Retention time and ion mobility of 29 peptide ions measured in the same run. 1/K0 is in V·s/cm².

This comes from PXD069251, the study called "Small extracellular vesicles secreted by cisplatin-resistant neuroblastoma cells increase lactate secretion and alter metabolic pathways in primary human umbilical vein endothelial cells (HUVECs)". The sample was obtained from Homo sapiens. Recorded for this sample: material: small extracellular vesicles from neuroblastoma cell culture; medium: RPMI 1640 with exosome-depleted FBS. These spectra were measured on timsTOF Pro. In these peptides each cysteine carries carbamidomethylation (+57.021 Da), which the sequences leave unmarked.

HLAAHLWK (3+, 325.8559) RT 13.4 min; 1/K0 = 0.708
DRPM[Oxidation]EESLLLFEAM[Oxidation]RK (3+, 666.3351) RT 30.5 min; 1/K0 = 0.952
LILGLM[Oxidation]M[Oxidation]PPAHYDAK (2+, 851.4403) RT 30.1 min; 1/K0 = 1.093
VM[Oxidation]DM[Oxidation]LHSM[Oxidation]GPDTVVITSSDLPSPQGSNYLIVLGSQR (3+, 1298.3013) RT 46.5 min; 1/K0 = 1.141
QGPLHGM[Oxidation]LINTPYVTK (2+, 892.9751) RT 27.1 min; 1/K0 = 1.150
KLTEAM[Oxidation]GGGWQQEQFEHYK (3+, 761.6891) RT 21.0 min; 1/K0 = 0.947
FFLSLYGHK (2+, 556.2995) RT 33.5 min; 1/K0 = 0.914
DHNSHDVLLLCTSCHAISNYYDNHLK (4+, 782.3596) RT 32.1 min; 1/K0 = 0.972
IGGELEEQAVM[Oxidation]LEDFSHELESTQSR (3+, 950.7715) RT 47.3 min; 1/K0 = 1.094
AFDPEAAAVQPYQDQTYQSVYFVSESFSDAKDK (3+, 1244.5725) RT 47.7 min; 1/K0 = 1.137
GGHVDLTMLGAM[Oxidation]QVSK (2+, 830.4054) RT 27.3 min; 1/K0 = 1.064
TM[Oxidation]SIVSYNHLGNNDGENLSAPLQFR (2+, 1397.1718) RT 37.2 min; 1/K0 = 1.334
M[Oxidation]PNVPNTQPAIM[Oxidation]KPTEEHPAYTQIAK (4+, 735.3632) RT 22.7 min; 1/K0 = 0.990
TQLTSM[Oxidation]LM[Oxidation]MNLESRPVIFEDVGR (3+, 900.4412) RT 45.1 min; 1/K0 = 0.986
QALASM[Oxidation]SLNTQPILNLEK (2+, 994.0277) RT 38.2 min; 1/K0 = 1.175
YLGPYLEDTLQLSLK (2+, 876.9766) RT 50.0 min; 1/K0 = 1.155
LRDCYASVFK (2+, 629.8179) RT 21.3 min; 1/K0 = 0.943
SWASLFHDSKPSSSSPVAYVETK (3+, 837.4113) RT 34.9 min; 1/K0 = 0.988
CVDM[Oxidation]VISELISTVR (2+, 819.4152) RT 54.5 min; 1/K0 = 1.059
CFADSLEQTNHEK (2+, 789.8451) RT 17.0 min; 1/K0 = 1.063
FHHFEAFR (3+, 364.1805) RT 14.6 min; 1/K0 = 0.736
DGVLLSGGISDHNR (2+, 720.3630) RT 22.6 min; 1/K0 = 1.023
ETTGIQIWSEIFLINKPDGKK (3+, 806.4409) RT 49.2 min; 1/K0 = 0.963
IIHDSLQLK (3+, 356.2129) RT 18.0 min; 1/K0 = 0.709
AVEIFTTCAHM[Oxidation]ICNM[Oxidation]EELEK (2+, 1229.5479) RT 30.9 min; 1/K0 = 1.305
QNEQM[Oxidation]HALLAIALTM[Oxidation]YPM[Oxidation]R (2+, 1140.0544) RT 38.3 min; 1/K0 = 1.243
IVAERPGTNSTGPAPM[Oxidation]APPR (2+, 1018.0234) RT 15.7 min; 1/K0 = 1.147
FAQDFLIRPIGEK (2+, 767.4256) RT 35.2 min; 1/K0 = 1.055
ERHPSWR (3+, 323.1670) RT 8.8 min; 1/K0 = 0.686